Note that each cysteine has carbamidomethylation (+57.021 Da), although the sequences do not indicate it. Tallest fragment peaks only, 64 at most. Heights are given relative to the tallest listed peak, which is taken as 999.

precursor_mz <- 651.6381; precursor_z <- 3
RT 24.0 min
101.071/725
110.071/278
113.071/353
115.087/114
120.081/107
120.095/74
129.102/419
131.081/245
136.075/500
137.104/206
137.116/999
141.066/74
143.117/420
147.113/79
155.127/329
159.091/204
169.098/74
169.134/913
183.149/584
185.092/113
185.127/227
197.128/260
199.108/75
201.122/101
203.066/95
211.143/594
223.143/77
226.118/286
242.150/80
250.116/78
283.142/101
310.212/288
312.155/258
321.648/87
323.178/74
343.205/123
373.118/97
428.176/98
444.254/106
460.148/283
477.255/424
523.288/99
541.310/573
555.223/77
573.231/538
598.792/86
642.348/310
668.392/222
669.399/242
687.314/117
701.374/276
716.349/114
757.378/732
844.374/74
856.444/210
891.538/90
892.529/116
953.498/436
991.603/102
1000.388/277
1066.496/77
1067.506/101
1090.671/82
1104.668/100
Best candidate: IPCDSPQSDPVDTPTSTK(+8.01) (confidence 0.99)
PTMs: a heavy SILAC label on K18; Elemental formula: C74[13C]6H129N19[15N]2O33S; Calculated monoisotopic mass: 1951.8924 Da; Precursor error: +0.0 ppm; Intensity explained: 50%; Bonds covered: 10 of 17; Source protein: Proliferation marker protein Ki-67 (MKI67, P46013); Protein positions: 1249-1266; Order taken from the database: I1-P2, C3-S5, P6-D9, S16-T17
Fragment matches: 155.127: y1 | 343.205: y3 | 444.254: y4 | 541.310: y5 | 642.348: y6 | 757.378: y7 | 856.444: y8 | 953.498: y9 | 477.255: y9^2 | 211.143: b2 | 573.231: b5 | 1000.388: b9 | 137.116: y1-H2O | 523.288: y5-H2O | 555.223: b5-H2O | 183.149: a2 | 312.155: DPV internal | 373.118: PCD internal | 428.176: DSPQ internal | 460.148: PCDS internal | 101.071: imm. Q

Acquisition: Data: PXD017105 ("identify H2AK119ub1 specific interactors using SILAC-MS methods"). The sample was obtained from Homo sapiens. Recorded for this sample: strain: HEK293T; material: nuclear extract pull-down; extract: mononucleosome pull-down, in-gel digest; bait: H2AK119ub1 mononucleosome and unmodified H2A mononucleosome mixed. Cleaved with trypsin. For these measurements the instrument was Q Exactive and fragmentation was done by HCD.